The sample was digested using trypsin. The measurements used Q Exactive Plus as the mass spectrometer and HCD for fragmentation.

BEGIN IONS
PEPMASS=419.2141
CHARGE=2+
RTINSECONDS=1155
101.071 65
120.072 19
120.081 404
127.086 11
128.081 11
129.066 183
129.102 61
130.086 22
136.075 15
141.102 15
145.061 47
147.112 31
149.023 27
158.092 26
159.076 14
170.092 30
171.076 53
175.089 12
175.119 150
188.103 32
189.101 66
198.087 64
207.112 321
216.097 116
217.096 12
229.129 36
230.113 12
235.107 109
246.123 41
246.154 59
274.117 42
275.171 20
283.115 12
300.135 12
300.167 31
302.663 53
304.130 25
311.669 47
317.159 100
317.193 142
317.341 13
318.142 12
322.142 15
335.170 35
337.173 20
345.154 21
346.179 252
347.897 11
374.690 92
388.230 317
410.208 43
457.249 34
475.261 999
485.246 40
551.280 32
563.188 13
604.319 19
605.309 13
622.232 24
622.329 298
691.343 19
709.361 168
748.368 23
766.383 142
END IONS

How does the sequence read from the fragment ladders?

The precursor sits at m/z 419.2141 with charge 2+, so the neutral mass is 836.414 Da.

y ladder, starting at 19.018 for water plus a proton, read from the C-terminus:
y1 175.119: +156.101 = R
y2 246.154: +71.035 = A
y3 317.193: +71.039 = A
y4 388.230: +71.037 = A
y5 475.261: +87.031 = S
y6 622.329: +147.068 = F
y7 709.361: +87.032 = S
y8 766.383: +57.022 = G
Last y ion to MH+: 71.04 = A

b series, read from the N-terminus, starting from a proton (1.007):
b 129.066: +128.059 = perhaps Q, or A + G (order unknown)
b 216.097: +87.031 = S

AGSFSAAAR, calculated mass 836.414 Da, is the peptide that was matched.

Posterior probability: 99%
Explained peaks:
- a2, 101.071
- imm. F, 120.081
- b2, 129.066
- internal-GS, 145.061
- y1-NH3, 158.092
- internal-SA, 159.076
- y1, 175.119
- a3, 188.103
- b3-H2O, 198.087
- internal-SF-CO, 207.112
- b3, 216.097
- internal-SF-H2O, 217.096
- y2-NH3, 229.129
- internal-SAA, 230.113
- internal-SF, 235.107
- y2, 246.154
- y3-NH3, 300.167
- y6-H2O 2+, 302.663
- internal-SFS-H2O, 304.130
- y6 2+, 311.669
- y3, 317.193
- internal-SFS, 322.142
- b4-H2O, 345.154
- y7-H2O 2+, 346.179
- y8-H2O 2+, 374.690
- y4, 388.230
- parent-H2O 2+, 410.208
- y5-H2O, 457.249
- y5, 475.261
- y6-H2O, 604.319
- y6, 622.329
- y7, 709.361
- y8-H2O, 748.368
- y8, 766.383